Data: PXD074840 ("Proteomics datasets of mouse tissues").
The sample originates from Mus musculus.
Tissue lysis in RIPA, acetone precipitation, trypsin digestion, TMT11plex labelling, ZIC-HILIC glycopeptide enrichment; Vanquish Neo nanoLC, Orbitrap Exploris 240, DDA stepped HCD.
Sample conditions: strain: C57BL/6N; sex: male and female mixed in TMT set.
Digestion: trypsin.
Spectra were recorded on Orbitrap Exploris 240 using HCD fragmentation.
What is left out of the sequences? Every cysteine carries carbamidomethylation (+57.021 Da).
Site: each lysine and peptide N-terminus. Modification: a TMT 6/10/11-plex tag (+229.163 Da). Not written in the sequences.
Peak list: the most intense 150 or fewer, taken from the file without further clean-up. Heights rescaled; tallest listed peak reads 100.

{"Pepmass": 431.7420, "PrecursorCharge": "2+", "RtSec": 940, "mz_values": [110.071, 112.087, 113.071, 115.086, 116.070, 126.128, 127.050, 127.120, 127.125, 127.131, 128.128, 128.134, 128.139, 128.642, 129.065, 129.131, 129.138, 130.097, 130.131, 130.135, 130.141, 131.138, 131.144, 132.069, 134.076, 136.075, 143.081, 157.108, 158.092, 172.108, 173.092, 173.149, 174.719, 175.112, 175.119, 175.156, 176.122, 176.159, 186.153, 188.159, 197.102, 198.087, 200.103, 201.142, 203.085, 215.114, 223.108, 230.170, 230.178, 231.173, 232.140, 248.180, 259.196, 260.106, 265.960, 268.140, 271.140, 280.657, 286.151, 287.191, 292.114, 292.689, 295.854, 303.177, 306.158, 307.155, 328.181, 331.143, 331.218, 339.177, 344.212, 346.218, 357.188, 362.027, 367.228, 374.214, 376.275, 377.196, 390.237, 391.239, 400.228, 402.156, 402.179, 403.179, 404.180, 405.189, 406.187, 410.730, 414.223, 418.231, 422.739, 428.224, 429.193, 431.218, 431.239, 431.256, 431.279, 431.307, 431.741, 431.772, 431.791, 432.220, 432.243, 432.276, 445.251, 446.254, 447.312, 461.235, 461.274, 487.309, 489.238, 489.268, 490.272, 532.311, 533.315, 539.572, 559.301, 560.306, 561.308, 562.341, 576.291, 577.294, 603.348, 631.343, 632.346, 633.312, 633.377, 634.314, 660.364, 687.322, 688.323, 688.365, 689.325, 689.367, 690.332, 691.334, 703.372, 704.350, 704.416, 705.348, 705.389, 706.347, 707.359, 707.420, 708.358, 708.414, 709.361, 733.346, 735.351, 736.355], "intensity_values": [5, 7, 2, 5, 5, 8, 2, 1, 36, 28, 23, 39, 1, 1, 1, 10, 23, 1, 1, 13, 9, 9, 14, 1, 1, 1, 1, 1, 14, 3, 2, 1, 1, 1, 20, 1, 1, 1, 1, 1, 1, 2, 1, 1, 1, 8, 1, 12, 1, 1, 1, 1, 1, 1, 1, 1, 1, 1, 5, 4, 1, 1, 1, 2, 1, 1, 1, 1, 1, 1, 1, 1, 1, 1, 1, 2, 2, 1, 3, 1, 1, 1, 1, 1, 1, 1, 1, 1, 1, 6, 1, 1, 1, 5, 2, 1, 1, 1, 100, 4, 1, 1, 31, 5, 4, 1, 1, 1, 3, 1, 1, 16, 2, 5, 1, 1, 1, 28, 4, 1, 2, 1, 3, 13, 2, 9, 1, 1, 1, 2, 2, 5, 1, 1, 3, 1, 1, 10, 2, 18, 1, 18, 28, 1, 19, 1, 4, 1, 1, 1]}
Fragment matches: 112.087 [imm R-NH3], 115.086 [internal-AA-CO], 126.128 [reporter], 127.120 [reporter], 127.125 [reporter], 127.131 [reporter], 128.128 [reporter], 128.134 [reporter], 128.139 [reporter], 129.065 [internal-AG], 129.131 [reporter], 129.138 [reporter], 130.131 [reporter], 130.135 [reporter], 130.141 [reporter], 131.138 [reporter], 131.144 [reporter], 143.081 [internal-AA], 157.108 [y1-H2O], 158.092 [y1-NH3], 175.119 [y1], 176.122 [y1 isotope], 200.103 [internal-AAG], 203.085 [internal-MA], 215.114 [y2-NH3], 230.170 [cleaved tag], 231.173 [cleaved tag isotope], 232.140 [y2], 259.196 [a1], 271.140 [internal-AAAG], 286.151 [y3-NH3], 287.191 [b1], 303.177 [y3], 357.188 [y4-NH3], 374.214 [y4], 390.237 [a2], 391.239 [a2 isotope], 418.231 [b2], 422.739 [precursor-H2O++], 428.224 [y5-NH3], 431.741 [precursor++], 445.251 [y5], 446.254 [y5 isotope], 461.274 [a3], 489.268 [b3], 490.272 [b3 isotope], 532.311 [a4], 533.315 [a4 isotope], 560.306 [b4], 561.308 [b4 isotope], 576.291 [y6], 577.294 [y6 isotope], 603.348 [a5], 631.343 [b5], 632.346 [b5 isotope], 660.364 [a6], 688.365 [b6], 689.367 [b6 isotope]
Interpretation: GMAAAGR
Confidence: very strong
Modifications: only the fixed ones
Formula: C32[13C]4H64N11[15N]O10S
Error: +0.1 ppm
Bonds covered: 6 of 6
Protein's organism: Mus musculus
Observed mass: 861.469 Da
Order not shown by the fragments: none